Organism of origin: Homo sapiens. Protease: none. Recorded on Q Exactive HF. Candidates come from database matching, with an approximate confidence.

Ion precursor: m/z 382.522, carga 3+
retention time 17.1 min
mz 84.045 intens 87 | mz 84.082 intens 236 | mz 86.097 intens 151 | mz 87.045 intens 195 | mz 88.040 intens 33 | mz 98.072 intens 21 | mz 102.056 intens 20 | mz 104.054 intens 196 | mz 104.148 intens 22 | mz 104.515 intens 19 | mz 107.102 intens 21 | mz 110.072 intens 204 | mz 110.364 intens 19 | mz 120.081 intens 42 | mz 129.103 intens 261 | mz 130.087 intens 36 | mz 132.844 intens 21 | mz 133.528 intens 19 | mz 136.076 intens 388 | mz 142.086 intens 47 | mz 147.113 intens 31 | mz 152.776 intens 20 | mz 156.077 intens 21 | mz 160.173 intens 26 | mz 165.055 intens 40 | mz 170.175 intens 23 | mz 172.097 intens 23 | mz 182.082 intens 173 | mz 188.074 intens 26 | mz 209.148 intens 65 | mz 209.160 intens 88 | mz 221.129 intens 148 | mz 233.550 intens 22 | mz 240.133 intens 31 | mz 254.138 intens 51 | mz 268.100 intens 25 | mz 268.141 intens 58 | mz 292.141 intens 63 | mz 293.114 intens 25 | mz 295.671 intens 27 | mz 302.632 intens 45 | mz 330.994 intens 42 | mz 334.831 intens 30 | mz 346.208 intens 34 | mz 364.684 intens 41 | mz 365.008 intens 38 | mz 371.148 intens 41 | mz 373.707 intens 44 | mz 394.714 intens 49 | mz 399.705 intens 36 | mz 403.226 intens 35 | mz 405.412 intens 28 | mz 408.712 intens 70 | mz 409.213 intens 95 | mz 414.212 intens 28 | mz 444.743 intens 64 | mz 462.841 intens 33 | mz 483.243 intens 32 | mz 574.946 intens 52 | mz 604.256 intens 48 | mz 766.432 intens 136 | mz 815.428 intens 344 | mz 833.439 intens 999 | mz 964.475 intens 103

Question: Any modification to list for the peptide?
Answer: No, none.

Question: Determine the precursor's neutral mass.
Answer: From (m/z − 1.00728) × 3 we get 1144.544 Da.

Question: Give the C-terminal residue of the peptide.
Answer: Tyrosine, symbol Y.

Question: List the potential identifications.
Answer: QREKPGHMY
Confidence: fairly confident, 95%

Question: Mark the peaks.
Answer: immonium E-H2O 84.045; immonium K-NH3 84.082; immonium E 102.056; immonium M 104.054; immonium H 110.072; immonium Y 136.076; y1 182.082; b2-NH3 268.141; int. PGH 292.141; y5²⁺ 302.632; b7-NH3²⁺ 408.712; b3 414.212; y5 604.256; b7-H2O 815.428; b7 833.439; b8 964.475

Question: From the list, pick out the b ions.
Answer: b3, b7 and b8.

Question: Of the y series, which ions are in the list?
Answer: y1 and y5.

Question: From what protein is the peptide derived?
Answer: Membrane-spanning 4-domains subfamily A member 7 (MS4A7, Q9GZW8), residues 23 to 31.

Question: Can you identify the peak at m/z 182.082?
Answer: At m/z 182.082 the ion is y1, which denotes the last residue (Y), charge 1+.